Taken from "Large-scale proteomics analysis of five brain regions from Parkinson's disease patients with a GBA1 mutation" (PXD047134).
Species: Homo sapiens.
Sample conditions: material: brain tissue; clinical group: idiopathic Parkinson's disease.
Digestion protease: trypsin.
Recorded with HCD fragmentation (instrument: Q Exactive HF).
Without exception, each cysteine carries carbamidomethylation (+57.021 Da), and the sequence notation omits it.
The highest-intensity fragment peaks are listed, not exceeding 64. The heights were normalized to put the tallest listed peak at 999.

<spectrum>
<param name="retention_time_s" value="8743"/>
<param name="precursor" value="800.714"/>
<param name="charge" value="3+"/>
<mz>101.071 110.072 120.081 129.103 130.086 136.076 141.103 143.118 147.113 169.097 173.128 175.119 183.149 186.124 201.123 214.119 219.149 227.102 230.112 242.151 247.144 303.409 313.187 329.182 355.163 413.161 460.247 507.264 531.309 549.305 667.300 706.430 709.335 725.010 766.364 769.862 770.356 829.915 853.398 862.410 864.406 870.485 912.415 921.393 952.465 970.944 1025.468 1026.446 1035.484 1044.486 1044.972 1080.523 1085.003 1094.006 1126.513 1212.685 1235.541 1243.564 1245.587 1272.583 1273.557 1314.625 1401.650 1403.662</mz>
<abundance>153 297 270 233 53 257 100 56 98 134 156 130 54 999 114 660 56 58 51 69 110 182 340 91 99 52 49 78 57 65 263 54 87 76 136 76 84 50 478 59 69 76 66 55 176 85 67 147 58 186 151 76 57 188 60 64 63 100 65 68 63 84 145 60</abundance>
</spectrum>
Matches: {"NVVFVDMGHSAYQVSVCAFNR": 0.99}
Mods: only the fixed ones; Share of listed intensity explained: 63%; Cleavages seen: 14 of 20; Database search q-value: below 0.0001; Protein: Heat shock 70 kDa protein 4 (HSPA4, P34932); Protein positions: 197-217; Species: Homo sapiens; Order taken from the database: N1-V2, D6-G8, A11-Y12, A18-N20
Annotated peaks:
immonium Q: 101.071
immonium H: 110.072
immonium F: 120.081
immonium Y: 136.076
y1: 175.119
a2: 186.124
b2: 214.119
internal-VF-CO: 219.149
internal-VF: 247.144
b3: 313.187
internal-MGHS: 413.161
b4: 460.247
y4: 507.264
y5: 667.300
y6: 766.364
y13++: 769.862
y7: 853.398
b8: 862.410
y16++: 921.393
y8: 952.465
y17++: 970.944
y18++: 1044.486
y9: 1080.523
y19-H2O++: 1085.003
y19++: 1094.006
y11: 1314.625
y12: 1401.650